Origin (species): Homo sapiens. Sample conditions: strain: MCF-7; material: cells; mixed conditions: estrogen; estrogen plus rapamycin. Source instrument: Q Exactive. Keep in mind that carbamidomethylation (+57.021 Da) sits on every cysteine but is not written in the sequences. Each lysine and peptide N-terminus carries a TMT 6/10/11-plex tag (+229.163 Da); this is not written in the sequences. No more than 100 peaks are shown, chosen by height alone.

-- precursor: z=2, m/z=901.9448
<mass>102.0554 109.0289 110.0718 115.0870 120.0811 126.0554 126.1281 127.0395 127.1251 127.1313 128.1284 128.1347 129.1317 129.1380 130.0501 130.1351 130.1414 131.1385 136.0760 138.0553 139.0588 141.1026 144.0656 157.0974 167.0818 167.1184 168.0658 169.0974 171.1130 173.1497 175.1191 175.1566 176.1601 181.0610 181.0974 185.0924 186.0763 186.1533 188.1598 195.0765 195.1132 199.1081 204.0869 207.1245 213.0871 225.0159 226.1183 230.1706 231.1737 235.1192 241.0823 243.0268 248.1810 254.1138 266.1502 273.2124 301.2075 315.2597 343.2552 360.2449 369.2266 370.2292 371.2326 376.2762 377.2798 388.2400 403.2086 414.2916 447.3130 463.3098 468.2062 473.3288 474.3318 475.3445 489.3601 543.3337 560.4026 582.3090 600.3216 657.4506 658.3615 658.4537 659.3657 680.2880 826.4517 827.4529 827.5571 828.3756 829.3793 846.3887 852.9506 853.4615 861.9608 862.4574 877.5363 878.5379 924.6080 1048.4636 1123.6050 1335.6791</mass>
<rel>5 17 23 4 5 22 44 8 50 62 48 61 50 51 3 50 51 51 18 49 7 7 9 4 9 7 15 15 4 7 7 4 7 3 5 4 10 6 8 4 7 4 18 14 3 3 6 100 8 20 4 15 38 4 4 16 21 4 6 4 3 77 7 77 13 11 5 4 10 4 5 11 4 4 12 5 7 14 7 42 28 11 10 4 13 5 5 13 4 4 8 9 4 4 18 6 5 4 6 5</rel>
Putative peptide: AS(ph)PDMDGYPALK (0.99)
Chemical formula: C71[13C]8H126N15[15N]2O26PS
Theoretical neutral mass: 1801.8727 Da
Precursor mass error: +1.3 ppm
Bonds covered: 8 of 11
From protein: Protein KIBRA (WWC1, Q8IX03)
Protein positions: 875-886
Taxon: Homo sapiens
Ion assignments: 126.1281 is tag reporter, 127.1251 is tag reporter, 127.1313 is tag reporter, 128.1284 is tag reporter, 128.1347 is tag reporter, 129.1317 is tag reporter, 129.1380 is tag reporter, 130.1351 is tag reporter, 130.1414 is tag reporter, 131.1385 is tag reporter, 136.0760 is Y immonium, 230.1706 is cleaved tag, 231.1737 is cleaved tag iso1, 273.2124 is a(1), 301.2075 is b(1), 370.2292 is b(2)-H3PO4, 371.2326 is b(2)-H3PO4 iso1, 376.2762 is y(1), 377.2798 is y(1) iso1, 468.2062 is b(2), 489.3601 is y(2), 560.4026 is y(3), 582.3090 is b(4)-H3PO4, 657.4506 is y(4), 658.4537 is y(4) iso1, 680.2880 is b(4), 828.3756 is b(6)-H3PO4, 829.3793 is b(6)-H3PO4 iso1, 852.9506 is parent-H3PO4²⁺, 853.4615 is parent-H3PO4²⁺ iso1, 877.5363 is y(6), 878.5379 is y(6) iso1, 1048.4636 is b(8)-H3PO4, 1123.6050 is y(8), 1335.6791 is y(10)